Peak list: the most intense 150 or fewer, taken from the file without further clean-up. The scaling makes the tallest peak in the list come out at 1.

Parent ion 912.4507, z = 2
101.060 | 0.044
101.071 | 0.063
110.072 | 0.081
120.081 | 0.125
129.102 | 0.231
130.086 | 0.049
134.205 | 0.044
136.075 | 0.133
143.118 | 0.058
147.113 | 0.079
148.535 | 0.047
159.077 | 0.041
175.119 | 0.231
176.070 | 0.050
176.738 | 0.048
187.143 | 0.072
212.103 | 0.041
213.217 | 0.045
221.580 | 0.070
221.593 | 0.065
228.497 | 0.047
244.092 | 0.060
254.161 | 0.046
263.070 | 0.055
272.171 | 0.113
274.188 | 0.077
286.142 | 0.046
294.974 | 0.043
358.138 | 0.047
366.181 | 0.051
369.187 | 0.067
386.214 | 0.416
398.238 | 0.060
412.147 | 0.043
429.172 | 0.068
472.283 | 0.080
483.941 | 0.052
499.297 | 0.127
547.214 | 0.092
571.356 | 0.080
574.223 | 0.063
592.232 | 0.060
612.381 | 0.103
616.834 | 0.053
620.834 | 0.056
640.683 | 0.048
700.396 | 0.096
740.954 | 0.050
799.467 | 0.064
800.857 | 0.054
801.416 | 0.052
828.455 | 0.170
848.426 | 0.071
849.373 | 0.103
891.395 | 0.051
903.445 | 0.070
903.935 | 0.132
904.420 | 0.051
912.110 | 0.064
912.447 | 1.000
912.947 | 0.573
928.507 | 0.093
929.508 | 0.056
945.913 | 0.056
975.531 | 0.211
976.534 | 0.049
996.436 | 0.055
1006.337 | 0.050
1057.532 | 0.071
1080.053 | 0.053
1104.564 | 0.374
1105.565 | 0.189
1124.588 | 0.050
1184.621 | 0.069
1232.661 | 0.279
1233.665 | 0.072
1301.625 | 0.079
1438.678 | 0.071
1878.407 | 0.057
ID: AGGENYKEFSELLPNR (prob. 99%)
PTMs: none
Formula: C80H122N22O27
Intensity explained: 62%
Backbone bonds with an ion: 10 of 15
Source protein: Thyroglobulin (TG, P01266)
Measured neutral mass: 1822.887 Da
Order not fixed by the main ion series: A1-G2, G3-N5, S10-E11, P14-N15
Identified fragments: 175.119 is y(1); 386.214 is y(3); 499.297 is y(4); 612.381 is y(5); 828.455 is y(7); 975.531 is y(8); 1104.564 is y(9); 1232.661 is y(10); 616.834 is y(10)(2+); 848.426 is y(14)(2+); 429.172 is b(5); 592.232 is b(6); 849.373 is b(8); 996.436 is b(9); 1438.678 is b(13); 369.187 is y(3)-NH3; 412.147 is b(5)-NH3; 574.223 is b(6)-H2O; 101.071 is a(2); 903.445 is prec-H2O(2+); 903.935 is prec-NH3(2+); 912.447 is prec(2+); 212.103 is int. PN; 244.092 is int. EN; 358.138 is int. GGEN; 120.081 is immonium F; 136.075 is immonium Y; 912.947 is prec(2+) 13C; 976.534 is y(8) 13C; 1105.565 is y(9) 13C; 1233.665 is y(10) 13C

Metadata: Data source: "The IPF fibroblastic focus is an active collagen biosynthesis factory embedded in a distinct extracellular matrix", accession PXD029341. The specimen is from Homo sapiens. Experimental condition: material: lung tissue, laser capture microdissected; clinical group: non-fibrotic control. Proteins were subjected to digestion with trypsin. Acquired on Q Exactive HF with HCD.